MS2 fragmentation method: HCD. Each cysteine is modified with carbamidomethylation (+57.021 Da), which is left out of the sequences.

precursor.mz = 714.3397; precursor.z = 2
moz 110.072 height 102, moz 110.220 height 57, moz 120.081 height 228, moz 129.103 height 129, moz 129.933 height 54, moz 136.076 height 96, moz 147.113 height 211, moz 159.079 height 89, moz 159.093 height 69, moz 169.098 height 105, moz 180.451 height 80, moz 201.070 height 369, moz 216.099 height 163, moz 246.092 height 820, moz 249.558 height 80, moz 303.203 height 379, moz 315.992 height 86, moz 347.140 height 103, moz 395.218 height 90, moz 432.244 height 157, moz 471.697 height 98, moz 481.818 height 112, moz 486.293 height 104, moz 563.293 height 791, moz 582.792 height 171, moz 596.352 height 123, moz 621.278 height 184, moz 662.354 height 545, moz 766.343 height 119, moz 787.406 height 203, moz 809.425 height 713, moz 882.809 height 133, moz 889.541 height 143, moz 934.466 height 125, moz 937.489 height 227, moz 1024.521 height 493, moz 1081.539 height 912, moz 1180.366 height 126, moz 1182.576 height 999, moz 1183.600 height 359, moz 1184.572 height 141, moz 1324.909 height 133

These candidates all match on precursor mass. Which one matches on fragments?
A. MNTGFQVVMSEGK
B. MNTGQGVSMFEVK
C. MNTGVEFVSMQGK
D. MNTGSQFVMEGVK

D, MNTGSQFVMEGVK. Totals of matched b and y ions: 6 for A, 6 for B, 6 for C and 12 for D.

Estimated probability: 99%
Peaks accounted for:
147.113  y_1
303.203  y_3
432.244  y_4
563.293  y_5
662.354  y_6
809.425  y_7
937.489  y_8
1024.521  y_9
1081.539  y_10
1182.576  y_11
246.092  b_2
347.140  b_3
129.103  y_1-H2O
582.792  y_11-H2O^2
159.079  internal TG
216.099  internal NT
120.081  immonium F